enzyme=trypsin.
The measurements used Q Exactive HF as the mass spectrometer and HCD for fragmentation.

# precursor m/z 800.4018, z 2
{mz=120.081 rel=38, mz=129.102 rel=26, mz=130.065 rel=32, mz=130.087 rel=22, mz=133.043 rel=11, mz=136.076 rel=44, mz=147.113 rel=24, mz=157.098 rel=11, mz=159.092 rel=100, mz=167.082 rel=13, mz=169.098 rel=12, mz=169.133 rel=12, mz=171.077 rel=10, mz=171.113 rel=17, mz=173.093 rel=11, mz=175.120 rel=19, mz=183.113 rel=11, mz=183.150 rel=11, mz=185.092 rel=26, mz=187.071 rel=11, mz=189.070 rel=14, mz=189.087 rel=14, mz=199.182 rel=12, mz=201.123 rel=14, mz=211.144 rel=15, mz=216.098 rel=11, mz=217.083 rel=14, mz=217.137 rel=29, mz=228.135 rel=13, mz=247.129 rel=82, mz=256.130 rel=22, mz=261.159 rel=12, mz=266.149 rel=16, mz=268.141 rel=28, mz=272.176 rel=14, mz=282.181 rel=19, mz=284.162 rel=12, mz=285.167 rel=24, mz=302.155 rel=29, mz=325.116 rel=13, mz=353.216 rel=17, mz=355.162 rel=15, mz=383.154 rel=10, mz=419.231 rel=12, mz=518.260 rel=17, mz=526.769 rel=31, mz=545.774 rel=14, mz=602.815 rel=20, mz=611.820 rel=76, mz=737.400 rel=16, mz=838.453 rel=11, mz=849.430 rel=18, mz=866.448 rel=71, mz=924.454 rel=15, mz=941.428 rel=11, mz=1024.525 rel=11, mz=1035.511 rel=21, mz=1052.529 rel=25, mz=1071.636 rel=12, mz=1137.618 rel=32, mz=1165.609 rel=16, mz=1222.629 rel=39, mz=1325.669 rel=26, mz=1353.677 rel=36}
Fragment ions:
mz,ion
159.092,imm. W
171.113,int(GL)
189.070,int(GM)
247.129,y_2
268.141,b_2-NH3
285.167,b_2
302.155,int(IGM)
518.260,b_9-NH3^2+
526.769,b_9^2+
602.815,b_11-H2O^2+
611.820,b_11^2+
737.400,b_7
838.453,a_8
849.430,b_8-NH3
866.448,b_8
1024.525,a_9
1035.511,b_9-NH3
1052.529,b_9
1137.618,a_10
1165.609,b_10
1222.629,b_11
1353.677,b_12
First choice: QRPGQGLEWIGMID
Match probability: 75%
Other candidates: QRPGQGLEWIGMLD (25%)
Measured neutral mass: 1598.789 Da